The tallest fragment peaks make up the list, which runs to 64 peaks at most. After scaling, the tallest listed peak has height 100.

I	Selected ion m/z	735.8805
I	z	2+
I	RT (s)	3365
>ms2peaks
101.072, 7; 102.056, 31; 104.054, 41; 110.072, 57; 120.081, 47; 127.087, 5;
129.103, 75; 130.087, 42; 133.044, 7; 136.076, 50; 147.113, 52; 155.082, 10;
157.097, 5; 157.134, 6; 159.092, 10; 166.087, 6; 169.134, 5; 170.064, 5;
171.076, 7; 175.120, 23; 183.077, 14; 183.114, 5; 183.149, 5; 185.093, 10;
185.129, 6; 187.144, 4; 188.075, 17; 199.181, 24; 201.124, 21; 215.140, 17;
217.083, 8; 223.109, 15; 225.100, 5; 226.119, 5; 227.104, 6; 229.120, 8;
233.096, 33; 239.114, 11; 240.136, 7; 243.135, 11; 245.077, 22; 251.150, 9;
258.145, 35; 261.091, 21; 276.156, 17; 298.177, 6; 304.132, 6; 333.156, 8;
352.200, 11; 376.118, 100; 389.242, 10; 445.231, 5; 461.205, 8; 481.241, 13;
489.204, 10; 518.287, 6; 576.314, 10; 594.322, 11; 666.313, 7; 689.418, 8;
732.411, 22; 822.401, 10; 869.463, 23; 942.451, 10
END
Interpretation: MEDILHTIELEK
Probability: 0.99
Theoretical neutral mass: 1469.7436 Da
Error: +1.9 ppm
Share of listed intensity explained: 62%
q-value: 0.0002
Protein: Valine--tRNA ligase (valS, A0AA87NSA3)
Observed mass: 1469.746 Da
Order not fixed by the main ion series: M1-E2, L5-H6, T7-I8
Explained peaks: 376.118 = b3 | 129.103 = y1-H2O | 110.072 = immonium H | 147.113 = y1 | 130.087 = y1-NH3 | 104.054 = immonium M | 258.145 = y2-H2O | 233.096 = a2 | 102.056 = immonium E | 245.077 = int ED | 732.411 = y6 | 201.124 = int DI-CO | 261.091 = b2 | 276.156 = y2 | 215.140 = int TI | 481.241 = int HTIE | 243.135 = int IE | 239.114 = int HT | 352.200 = int LHT | 389.242 = y3 | 489.204 = b4 | 251.150 = int LH | 229.120 = int DI | 217.083 = int ED-CO | 461.205 = a4 | 518.287 = y4 | 187.144 = int TI-CO

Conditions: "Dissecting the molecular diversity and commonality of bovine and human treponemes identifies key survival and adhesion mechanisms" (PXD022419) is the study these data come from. For digestion, trypsin was used. These spectra were measured on Q Exactive.